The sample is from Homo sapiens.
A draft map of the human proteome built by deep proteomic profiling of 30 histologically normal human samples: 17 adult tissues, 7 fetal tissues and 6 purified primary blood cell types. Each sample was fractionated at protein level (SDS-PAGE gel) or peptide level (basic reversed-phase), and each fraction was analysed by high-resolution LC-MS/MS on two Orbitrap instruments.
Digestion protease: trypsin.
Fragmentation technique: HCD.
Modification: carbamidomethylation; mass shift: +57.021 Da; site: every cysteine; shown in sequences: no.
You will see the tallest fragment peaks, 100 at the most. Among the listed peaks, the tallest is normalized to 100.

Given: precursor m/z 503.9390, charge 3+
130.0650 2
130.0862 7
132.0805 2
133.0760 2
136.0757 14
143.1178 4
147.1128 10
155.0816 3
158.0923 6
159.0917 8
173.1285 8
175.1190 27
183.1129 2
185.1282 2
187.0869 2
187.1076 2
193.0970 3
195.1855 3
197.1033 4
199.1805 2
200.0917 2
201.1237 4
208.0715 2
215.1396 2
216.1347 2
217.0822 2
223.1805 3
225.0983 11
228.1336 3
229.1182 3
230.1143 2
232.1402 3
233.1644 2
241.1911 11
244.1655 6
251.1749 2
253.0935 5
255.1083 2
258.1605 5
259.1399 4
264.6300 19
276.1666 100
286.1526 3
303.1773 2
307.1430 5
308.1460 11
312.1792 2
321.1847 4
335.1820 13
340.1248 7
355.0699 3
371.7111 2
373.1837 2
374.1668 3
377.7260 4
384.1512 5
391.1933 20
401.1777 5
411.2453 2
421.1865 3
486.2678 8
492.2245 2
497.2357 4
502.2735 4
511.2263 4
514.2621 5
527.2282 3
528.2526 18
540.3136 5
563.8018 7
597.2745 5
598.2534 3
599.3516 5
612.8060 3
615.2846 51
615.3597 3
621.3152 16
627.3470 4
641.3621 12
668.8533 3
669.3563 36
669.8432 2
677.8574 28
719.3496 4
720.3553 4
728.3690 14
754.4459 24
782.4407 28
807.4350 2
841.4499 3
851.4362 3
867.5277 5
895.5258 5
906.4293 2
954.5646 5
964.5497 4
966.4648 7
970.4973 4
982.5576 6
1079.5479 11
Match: (ac)-LIDREIISHDTR
Confidence: secure, 99%
PTMs: acetylation on the N-terminus
Theoretical neutral mass: 1508.7947 Da
Mass error: +0.3 ppm
Cleavages seen: 11 of 11
Protein: NADH-cytochrome b5 reductase 3 (CYB5R3, P00387)
Protein positions: 47-58
What each peak is:
* 276.1666 = y2
* 615.2846 = y5
* 669.3563 = b5
* 677.8574 = y11++
* 782.4407 = b6
* 175.1190 = y1
* 754.4459 = a6
* 391.1933 = y3
* 264.6300 = y4++
* 528.2526 = y4
* 621.3152 = y10++
* 728.3690 = y6
* 335.1820 = b5++
* 641.3621 = a5
* 308.1460 = y5++
* 241.1911 = a2
* 225.0983 = internal SH
* 173.1285 = internal IS-CO
* 563.8018 = y9++
* 340.1248 = internal SHD
* 158.0923 = y1-NH3
* 982.5576 = b8
* 954.5646 = a8
* 895.5258 = b7
* 253.0935 = internal HD
* 867.5277 = a7
* 540.3136 = b4
* 514.2621 = internal IDRE
* 597.2745 = y5-H2O
* 401.1777 = internal DRE
* 201.1237 = internal IS
* 259.1399 = y2-NH3
* 511.2263 = y4-NH3
* 964.5497 = b8-H2O
* 197.1033 = internal SH-CO
* 970.4973 = y8
* 229.1182 = internal ID
* 668.8533 = y11-H2O++
* 598.2534 = y5-NH3
* 841.4499 = y7
* 286.1526 = internal RE
* 612.8060 = y10-NH3++
* 374.1668 = y3-NH3
* 217.0822 = internal DT
* 373.1837 = y3-H2O
* 251.1749 = b2-H2O
* 183.1129 = internal IS-H2O